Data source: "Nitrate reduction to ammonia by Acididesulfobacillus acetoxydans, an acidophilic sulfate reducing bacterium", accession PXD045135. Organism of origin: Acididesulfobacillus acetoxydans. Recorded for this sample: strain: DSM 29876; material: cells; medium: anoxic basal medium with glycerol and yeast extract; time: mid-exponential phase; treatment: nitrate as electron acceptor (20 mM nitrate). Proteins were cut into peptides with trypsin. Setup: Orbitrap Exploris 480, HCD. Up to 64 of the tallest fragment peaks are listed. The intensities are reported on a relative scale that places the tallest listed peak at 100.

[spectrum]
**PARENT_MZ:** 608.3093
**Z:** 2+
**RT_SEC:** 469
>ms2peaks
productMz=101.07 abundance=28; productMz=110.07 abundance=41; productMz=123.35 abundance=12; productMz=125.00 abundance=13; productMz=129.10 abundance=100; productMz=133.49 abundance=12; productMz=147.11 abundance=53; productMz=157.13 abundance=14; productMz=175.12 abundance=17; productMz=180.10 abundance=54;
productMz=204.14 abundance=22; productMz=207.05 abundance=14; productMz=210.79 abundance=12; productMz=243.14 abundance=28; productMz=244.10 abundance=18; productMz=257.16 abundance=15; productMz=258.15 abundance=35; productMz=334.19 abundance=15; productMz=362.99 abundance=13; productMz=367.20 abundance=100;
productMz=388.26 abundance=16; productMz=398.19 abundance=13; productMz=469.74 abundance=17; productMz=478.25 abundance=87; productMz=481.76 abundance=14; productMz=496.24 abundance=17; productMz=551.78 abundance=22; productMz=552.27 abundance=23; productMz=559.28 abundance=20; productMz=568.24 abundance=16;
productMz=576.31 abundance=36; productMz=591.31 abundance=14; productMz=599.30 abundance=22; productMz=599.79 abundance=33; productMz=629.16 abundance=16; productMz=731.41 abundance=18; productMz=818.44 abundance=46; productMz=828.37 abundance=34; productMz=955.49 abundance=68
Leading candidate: LM(+15.99)HSEVDIQK
Assignment confidence: highly likely, 90%
Next best: none
Elemental formula: C51H86N14O18S
Backbone bonds with an ion: 6 of 9
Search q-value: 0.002
Source protein: Antitoxin (DEACI_1997, A0A8S0WZZ1)
Residues: 59-68
Species: Acididesulfobacillus acetoxydans
Precursor neutral mass: 1214.604 Da
What each peak is:
  147.11 y1 +K
  388.26 y3 +IQ
  731.41 y6 +EVD
  818.44 y7 +S
  955.49 y8 +H
  478.25 y8++
  551.78 y9++ +M(+15.99)
  398.19 b3 +LM(+15.99)H
  828.37 b7
  129.10 y1-H2O
  257.16 y2-H2O
  258.15 y2-NH3
  469.74 y8-NH3++
  334.19 b3-CH4SO
  576.31 prec-CH4SO++
  599.79 prec-NH3++
  101.07 imm(Q)
  110.07 imm(H)